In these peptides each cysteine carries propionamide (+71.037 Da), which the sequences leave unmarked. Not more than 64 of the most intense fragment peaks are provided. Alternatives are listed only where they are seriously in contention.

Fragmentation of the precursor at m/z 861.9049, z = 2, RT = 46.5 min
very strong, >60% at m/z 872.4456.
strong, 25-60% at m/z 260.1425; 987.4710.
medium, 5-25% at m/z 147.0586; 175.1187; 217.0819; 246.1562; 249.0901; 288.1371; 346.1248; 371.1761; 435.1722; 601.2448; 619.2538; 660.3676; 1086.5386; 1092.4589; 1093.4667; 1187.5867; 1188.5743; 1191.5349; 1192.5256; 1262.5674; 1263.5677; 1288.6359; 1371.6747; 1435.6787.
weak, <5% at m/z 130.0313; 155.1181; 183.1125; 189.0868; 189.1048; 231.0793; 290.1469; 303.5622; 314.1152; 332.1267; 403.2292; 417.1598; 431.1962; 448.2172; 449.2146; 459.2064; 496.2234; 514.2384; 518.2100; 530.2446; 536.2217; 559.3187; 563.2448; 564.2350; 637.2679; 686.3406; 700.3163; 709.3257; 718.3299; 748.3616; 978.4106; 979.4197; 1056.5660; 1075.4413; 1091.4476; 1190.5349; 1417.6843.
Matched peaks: 175.1187 = y1 +R; 290.1469 = y2 +D; 403.2292 = y3 +I; 559.3187 = y5 +GV; 660.3676 = y6 +T; 872.4456 = y8 +PD; 987.4710 = y9 +D; 1086.5386 = y10 +V; 1187.5867 = y11 +T; 1288.6359 = y12 +T; 1435.6787 = y13 +M[Oxidation]; 288.1371 = b2 +CI; 435.1722 = b3 +M[Oxidation]; 536.2217 = b4 +T; 637.2679 = b5 +T; 1371.6747 = y13-CH4SO; 371.1761 = b3-CH4SO; 417.1598 = b3-H2O; 518.2100 = b4-H2O; 619.2538 = b5-H2O; 147.0586 = a1; 260.1425 = a2; 231.0793 = M[Oxidation]T-H2O internal; 249.0901 = M[Oxidation]T internal
Leading candidate: CIM[Oxidation]TTVDPDTGVIDR
How sure: almost certain
Close rivals: none in contention
Mods: oxidation on M3
Chemical formula: C70H119N19O27S2
Theoretical neutral mass: 1721.7964 Da
Intensity explained: 69%
Protein match: Mitochondrial amidoxime reducing component 2 (MTARC2, Q1LZH1)
Position in protein: 272-286
Species: Bos taurus
Residues the ladder does not order: C1-I2, P8-D9, G11-V12
Probably co-isolated: SEELAVNDDLADSDAR/2 at m/z 860.39, with 217.0819 = b2; 246.1562 = y2; 346.1248 = b3; 448.2172 = y4; 459.2064 = b4; 530.2446 = b5; 563.2448 = y5

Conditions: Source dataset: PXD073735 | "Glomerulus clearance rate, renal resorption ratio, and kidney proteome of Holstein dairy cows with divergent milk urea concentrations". Species of origin: Bos taurus. Sample conditions: strain: German Holstein; material: kidney cortex and medulla; medium: total mixed ration, 15% crude protein. Digestion: trypsin. The spectra were recorded on Q Exactive HF.